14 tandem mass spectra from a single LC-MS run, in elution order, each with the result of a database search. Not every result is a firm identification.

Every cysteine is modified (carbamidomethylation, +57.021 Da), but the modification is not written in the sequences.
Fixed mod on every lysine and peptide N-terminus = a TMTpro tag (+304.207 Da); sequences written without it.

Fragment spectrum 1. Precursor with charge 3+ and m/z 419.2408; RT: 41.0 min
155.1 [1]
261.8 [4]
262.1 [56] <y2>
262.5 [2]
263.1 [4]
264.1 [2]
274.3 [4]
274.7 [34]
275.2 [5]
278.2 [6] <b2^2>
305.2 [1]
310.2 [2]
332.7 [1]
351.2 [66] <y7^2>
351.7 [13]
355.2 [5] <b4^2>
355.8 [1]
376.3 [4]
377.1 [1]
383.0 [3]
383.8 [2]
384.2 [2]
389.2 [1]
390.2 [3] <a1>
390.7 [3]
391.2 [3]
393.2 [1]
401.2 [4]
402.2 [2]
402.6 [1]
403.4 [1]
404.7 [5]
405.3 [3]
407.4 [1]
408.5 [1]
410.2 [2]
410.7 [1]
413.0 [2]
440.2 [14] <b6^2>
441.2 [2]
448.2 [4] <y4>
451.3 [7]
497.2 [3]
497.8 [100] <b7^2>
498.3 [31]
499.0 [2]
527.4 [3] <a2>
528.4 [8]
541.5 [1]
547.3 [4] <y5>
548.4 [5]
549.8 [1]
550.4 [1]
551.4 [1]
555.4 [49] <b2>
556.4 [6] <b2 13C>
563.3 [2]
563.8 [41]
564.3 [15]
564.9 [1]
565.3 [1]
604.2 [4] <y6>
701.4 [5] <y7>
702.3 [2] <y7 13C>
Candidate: LHPGVADSR
Confidence: 0.99

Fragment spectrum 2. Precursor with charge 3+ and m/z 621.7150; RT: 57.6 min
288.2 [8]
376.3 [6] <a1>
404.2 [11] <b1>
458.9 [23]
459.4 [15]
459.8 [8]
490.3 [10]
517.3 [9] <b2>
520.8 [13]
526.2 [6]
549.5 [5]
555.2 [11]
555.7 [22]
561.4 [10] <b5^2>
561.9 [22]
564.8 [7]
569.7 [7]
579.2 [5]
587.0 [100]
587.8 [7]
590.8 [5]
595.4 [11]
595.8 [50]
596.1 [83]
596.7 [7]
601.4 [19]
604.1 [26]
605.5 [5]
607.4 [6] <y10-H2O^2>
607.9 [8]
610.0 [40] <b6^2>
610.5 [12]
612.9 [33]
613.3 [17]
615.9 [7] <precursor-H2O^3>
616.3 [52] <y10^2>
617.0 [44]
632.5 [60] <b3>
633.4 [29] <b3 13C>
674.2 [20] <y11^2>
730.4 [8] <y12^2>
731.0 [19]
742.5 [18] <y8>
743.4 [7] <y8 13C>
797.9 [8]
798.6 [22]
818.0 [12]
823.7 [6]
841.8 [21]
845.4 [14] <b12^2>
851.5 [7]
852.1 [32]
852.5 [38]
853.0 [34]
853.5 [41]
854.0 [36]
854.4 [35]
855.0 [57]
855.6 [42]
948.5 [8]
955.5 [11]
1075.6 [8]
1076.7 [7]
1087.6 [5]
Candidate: VLN[+0.9840]GKPGVAAATR
Confidence: 0.98

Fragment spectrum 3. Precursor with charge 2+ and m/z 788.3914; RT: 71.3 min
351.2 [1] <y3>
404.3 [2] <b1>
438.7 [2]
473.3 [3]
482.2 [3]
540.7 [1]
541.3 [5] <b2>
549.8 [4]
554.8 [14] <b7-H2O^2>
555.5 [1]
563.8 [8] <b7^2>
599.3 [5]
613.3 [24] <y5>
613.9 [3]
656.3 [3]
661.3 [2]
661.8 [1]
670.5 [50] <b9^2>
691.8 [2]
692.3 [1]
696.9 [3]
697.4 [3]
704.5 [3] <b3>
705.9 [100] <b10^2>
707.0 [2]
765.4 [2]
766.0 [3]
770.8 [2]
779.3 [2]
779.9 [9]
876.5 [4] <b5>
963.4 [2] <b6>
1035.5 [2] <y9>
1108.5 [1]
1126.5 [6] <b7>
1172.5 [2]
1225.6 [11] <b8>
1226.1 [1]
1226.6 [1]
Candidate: VHYGDSYVNAF
Confidence: 0.99

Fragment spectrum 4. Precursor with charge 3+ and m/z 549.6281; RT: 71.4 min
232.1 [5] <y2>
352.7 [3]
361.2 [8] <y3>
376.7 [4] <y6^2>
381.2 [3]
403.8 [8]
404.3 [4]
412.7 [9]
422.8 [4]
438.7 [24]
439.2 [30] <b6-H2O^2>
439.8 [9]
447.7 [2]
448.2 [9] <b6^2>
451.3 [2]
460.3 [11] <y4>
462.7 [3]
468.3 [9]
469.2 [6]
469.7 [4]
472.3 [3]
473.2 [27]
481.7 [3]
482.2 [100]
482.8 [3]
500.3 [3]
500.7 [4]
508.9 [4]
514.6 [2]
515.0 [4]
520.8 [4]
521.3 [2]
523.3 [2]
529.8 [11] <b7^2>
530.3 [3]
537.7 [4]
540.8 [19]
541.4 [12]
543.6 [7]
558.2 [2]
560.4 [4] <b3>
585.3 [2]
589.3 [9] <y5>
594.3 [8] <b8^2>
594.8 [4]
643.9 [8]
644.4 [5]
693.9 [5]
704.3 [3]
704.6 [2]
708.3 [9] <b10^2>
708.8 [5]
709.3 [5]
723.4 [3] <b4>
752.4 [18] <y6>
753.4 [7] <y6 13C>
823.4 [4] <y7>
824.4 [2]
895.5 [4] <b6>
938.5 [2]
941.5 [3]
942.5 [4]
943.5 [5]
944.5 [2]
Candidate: LAAYTAYEVEGR
Confidence: 0.90

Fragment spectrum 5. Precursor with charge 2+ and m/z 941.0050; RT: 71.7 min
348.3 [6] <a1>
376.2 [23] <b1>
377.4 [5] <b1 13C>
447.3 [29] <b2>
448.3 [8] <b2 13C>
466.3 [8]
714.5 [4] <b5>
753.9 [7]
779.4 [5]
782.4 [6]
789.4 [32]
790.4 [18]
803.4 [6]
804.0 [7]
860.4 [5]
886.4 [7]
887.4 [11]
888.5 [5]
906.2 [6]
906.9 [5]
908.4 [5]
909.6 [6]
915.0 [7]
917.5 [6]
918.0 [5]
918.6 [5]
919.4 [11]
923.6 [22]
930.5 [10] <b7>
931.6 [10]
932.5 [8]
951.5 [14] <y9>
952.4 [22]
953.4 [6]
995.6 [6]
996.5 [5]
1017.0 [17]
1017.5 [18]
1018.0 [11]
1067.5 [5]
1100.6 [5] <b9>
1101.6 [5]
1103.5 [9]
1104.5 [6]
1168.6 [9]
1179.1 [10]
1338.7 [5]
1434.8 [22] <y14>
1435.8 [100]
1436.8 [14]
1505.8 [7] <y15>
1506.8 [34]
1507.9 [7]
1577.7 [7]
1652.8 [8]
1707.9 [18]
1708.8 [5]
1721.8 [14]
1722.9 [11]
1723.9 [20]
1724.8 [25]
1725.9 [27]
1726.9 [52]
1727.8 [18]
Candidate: AAPGLTDAVSAAYVDR
Confidence: 0.65

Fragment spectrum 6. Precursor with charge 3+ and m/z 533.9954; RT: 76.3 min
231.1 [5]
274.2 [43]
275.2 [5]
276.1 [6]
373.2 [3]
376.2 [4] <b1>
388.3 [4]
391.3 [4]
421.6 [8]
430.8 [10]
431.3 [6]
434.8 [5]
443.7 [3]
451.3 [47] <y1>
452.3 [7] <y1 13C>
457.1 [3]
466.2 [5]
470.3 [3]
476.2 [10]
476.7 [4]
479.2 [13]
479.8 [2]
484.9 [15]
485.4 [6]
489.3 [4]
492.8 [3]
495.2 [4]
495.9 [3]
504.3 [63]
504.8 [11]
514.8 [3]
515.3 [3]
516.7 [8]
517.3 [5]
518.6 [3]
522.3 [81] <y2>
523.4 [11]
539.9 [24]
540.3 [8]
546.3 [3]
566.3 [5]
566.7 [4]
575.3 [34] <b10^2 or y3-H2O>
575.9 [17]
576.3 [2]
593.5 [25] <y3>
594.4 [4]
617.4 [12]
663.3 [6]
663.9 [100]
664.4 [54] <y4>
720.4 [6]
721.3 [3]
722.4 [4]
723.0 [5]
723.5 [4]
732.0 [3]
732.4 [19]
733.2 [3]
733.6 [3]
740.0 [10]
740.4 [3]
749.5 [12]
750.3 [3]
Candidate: AFAAVATAAAK
Confidence: 0.99

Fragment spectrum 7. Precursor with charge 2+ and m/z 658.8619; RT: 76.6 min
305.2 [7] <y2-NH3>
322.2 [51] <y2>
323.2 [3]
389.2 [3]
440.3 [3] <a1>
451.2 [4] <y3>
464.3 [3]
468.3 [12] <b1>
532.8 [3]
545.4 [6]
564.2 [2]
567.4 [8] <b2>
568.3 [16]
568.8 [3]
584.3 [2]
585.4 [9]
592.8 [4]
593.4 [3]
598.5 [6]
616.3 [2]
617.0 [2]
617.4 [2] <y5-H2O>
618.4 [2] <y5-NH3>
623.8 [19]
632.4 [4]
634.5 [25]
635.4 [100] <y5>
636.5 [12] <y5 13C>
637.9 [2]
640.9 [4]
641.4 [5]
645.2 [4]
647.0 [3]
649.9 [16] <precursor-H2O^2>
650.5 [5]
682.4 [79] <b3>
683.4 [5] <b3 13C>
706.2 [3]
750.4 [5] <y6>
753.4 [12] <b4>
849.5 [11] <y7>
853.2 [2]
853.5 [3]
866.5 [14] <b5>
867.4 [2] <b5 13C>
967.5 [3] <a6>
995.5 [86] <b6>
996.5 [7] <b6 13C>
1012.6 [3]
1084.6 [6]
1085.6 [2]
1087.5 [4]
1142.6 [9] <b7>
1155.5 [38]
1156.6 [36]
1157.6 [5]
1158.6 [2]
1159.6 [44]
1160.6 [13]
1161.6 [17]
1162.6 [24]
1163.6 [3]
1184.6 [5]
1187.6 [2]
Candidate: YVDALEFR
Confidence: 0.99

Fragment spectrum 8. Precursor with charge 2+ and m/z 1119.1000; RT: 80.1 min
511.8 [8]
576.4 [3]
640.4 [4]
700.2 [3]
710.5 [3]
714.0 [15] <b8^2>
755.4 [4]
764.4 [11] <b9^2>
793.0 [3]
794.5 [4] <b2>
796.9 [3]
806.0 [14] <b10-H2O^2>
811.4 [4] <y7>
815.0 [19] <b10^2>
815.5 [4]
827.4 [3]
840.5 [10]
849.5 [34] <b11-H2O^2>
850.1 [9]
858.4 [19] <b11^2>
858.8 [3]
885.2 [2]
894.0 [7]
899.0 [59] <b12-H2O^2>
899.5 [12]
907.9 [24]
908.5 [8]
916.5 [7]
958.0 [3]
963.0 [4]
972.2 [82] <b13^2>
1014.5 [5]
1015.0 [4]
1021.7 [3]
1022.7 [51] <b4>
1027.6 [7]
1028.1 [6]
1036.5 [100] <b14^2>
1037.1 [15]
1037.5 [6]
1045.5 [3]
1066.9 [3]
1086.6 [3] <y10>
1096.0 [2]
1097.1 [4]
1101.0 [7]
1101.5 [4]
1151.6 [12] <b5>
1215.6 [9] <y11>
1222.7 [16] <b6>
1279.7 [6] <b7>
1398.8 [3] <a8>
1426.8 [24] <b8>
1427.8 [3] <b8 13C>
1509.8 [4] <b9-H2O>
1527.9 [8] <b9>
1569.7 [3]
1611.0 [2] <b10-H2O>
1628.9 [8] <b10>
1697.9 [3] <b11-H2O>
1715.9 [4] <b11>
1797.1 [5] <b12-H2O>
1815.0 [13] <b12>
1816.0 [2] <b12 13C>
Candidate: GKLDEAGFTTSVQEF
Confidence: 0.99

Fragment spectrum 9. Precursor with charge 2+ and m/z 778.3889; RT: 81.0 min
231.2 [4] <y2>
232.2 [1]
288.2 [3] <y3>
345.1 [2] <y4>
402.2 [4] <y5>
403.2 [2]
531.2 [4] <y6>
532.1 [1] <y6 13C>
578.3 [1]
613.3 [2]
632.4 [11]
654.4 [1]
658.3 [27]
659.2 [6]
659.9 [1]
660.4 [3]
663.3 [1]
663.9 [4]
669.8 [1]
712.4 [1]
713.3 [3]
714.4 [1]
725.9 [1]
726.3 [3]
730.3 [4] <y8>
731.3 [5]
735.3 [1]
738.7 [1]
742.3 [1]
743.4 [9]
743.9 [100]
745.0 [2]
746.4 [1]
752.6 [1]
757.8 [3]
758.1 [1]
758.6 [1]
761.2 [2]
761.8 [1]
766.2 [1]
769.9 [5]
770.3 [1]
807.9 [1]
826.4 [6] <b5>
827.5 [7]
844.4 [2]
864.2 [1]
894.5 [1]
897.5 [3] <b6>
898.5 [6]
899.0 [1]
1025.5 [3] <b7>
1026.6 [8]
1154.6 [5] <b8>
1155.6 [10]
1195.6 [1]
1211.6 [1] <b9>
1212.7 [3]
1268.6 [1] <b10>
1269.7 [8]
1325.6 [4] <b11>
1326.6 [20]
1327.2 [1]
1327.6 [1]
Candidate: GFGFIAQEGGGPD
Confidence: 0.90

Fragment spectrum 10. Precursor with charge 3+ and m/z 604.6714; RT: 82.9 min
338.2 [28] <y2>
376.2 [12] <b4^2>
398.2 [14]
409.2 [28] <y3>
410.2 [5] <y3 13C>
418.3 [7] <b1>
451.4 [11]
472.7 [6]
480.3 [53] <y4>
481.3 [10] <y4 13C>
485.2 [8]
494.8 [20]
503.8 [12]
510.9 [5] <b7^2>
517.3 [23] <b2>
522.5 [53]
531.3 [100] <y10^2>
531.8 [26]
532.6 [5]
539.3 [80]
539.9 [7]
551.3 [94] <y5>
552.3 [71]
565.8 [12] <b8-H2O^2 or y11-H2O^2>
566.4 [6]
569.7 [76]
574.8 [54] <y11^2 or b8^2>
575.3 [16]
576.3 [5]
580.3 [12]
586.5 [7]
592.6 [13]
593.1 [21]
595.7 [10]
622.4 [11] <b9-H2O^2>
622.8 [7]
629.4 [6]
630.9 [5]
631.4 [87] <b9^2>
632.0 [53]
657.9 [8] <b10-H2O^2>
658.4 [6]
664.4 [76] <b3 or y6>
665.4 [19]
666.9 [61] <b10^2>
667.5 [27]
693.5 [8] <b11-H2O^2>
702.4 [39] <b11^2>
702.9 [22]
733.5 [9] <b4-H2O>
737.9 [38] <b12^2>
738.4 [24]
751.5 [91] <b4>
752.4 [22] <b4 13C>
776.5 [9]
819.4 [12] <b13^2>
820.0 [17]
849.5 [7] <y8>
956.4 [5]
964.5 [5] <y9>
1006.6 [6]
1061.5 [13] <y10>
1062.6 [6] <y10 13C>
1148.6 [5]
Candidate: LVFSPDGQLAAAYR
Confidence: 0.99

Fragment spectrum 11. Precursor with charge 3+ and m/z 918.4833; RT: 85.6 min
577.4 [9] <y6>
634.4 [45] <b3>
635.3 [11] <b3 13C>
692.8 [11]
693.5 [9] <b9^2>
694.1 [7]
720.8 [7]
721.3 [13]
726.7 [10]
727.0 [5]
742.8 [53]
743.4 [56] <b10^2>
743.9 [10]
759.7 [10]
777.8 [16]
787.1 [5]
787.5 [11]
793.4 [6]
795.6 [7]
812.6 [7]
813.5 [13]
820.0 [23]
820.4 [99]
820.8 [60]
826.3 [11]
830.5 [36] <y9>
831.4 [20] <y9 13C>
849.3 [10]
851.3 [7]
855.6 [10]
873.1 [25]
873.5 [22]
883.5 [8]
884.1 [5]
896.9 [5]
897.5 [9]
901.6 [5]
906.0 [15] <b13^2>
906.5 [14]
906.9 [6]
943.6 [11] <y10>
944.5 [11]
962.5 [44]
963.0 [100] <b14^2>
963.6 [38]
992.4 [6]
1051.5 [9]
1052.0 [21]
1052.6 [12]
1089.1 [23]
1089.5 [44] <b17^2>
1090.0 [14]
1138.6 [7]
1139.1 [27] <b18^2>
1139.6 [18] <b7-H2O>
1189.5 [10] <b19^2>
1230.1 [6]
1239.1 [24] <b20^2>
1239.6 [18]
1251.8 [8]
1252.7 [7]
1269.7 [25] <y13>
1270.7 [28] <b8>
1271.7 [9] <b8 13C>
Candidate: TIDPHECLDVPTQLPGVVTVSAT
Confidence: 0.90

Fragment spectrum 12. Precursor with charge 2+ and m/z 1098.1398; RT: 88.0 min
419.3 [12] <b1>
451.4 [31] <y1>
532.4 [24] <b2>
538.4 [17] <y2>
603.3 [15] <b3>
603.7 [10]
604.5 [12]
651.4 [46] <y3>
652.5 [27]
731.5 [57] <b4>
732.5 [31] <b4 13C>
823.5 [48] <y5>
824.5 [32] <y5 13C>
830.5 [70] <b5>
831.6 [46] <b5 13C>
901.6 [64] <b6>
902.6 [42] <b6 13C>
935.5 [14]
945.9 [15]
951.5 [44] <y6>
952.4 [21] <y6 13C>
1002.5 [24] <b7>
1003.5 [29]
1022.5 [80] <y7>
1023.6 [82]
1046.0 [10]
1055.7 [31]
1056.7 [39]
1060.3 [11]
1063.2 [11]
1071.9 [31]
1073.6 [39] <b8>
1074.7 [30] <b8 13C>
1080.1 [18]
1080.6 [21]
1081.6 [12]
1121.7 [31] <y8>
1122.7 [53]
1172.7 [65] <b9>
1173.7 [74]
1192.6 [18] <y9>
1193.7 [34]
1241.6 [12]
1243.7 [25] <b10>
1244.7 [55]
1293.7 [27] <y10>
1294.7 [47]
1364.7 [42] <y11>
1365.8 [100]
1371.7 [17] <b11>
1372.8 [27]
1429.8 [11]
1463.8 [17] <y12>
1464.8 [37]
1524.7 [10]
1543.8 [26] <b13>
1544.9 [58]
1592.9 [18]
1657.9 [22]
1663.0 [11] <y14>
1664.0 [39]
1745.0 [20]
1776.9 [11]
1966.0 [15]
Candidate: NIAQVATAVAQGDLSK selected as M+1
Confidence: 0.70
Next best: NIAQVATAVAQ[+0.9840]GDLSK 0.30
The 1 Da shift has two readings: isotope or deamidation.

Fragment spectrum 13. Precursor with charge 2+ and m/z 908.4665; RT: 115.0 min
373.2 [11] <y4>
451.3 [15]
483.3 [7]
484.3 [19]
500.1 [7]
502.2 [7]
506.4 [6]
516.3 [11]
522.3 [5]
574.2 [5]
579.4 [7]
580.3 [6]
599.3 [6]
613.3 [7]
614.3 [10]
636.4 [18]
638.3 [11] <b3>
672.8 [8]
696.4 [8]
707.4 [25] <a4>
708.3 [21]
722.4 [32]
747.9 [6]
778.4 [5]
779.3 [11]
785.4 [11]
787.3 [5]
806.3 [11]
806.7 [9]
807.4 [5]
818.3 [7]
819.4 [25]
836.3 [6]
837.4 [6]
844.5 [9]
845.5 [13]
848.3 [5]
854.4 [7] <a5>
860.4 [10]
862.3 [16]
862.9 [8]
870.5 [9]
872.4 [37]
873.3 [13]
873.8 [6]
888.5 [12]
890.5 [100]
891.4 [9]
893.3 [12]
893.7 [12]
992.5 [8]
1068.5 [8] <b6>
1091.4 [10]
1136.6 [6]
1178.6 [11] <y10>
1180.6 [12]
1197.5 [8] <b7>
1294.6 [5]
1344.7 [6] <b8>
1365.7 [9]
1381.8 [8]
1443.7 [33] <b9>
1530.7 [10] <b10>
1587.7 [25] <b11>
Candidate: DFAPFWEFVSGPL
Confidence: 0.85

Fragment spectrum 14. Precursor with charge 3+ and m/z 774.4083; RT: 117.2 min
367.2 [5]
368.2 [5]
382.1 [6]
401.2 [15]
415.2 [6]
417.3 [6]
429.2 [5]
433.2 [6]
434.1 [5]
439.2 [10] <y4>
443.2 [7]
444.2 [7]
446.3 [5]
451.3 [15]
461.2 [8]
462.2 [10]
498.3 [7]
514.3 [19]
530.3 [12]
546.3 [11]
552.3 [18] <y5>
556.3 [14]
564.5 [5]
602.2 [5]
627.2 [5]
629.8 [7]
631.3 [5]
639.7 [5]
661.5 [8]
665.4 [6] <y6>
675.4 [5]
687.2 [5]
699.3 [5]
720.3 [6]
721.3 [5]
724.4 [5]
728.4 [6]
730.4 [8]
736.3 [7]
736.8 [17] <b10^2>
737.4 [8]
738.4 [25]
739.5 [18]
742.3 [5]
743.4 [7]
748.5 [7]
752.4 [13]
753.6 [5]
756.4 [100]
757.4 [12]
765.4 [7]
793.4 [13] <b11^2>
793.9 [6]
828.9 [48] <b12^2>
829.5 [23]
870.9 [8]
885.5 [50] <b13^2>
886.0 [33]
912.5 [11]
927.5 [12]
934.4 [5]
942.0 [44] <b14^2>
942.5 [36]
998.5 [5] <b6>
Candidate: CETTAMLFDVLALLPEPP
Confidence: 0.90

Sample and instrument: The sample is from Streptomyces formicae. The sample: material: whole-cell biomass; medium: SFM agar; time: 5 days growth. Proteolysis: trypsin. Instrument and fragmentation method: Orbitrap Eclipse, CID. The fragment scans are low resolution (about ±0.5 m/z).